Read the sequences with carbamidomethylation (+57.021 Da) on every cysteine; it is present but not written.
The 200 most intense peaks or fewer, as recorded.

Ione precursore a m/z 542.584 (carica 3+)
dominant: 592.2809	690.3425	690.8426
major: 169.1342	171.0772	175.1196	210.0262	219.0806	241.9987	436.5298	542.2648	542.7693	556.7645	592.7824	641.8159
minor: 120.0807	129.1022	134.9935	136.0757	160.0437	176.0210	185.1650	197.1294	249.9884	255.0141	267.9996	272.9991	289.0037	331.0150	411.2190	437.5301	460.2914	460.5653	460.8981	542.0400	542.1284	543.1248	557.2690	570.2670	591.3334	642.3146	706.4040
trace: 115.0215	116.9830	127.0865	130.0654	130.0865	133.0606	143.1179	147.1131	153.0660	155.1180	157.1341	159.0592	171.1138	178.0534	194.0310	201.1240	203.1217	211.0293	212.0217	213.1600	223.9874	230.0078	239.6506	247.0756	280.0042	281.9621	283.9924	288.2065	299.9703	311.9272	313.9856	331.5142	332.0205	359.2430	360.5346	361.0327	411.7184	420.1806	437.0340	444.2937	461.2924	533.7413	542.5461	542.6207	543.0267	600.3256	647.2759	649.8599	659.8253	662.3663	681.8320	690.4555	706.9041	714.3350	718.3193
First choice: DMPVAGGGGEAAMTALR + a sodium ion in place of a proton (+21.982 Da) (site open)
Reliability: very likely, 90%
Interpreted peaks:
175.1196 → y1
288.2065 → y2
359.2430 → y3
460.2914 → y4
591.3334 → y5
662.3663 → y6
556.7645 → y12(2+)
592.2809 → y13(2+)
641.8159 → y14(2+)
690.3425 → y15(2+)
460.5653 → y15(3+)
247.0756 → b2
681.8320 → y15-NH3(2+)
219.0806 → a2
143.1179 → internal VA-CO
169.1342 → internal PV-CO
171.1138 → internal VA
197.1294 → internal PV
460.8981 → y15(3+) isotope
461.2924 → y4 isotope
557.2690 → y12(2+) isotope
592.7824 → y13(2+) isotope
642.3146 → y14(2+) isotope
690.8426 → y15(2+) isotope

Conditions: Peptides were produced with trypsin as the protease. The data come from Q Exactive.